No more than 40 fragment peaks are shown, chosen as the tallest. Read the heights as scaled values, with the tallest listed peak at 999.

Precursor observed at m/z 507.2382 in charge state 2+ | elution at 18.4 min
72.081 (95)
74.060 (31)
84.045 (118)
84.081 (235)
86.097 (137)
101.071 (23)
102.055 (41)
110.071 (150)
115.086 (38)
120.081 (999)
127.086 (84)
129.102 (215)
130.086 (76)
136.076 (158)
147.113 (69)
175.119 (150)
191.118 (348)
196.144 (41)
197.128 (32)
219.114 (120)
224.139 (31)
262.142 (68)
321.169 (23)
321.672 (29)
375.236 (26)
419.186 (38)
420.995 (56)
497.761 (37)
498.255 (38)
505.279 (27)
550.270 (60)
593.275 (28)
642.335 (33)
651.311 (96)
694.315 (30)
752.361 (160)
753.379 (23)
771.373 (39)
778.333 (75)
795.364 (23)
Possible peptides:
1) FATTC[Carbamidomethyl]K[Carbamyl]DK | 50%
2) [Carbamyl]-FATTC[Carbamidomethyl]KDK | 20%
3) none of these | 30%
Fragment matches for the leading candidate: 120.08 = immonium F, 191.12 = a(2), 84.08 = immonium K-17, 129.10 = y(1)-18, 219.11 = b(2), 130.09 = y(1)-17, 778.33 = y(6)-17, 147.11 = y(1), 262.14 = y(2), 74.06 = immonium T, 694.32 = y(5), 593.28 = y(4), 795.36 = y(6)

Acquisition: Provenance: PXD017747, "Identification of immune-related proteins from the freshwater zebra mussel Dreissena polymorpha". Sample source (organism): Dreissena polymorpha. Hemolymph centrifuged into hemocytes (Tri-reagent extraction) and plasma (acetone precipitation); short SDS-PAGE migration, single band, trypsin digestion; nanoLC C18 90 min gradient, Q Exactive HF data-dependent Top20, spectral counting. enzyme=trypsin. The experiment used Q Exactive HF as its mass spectrometer.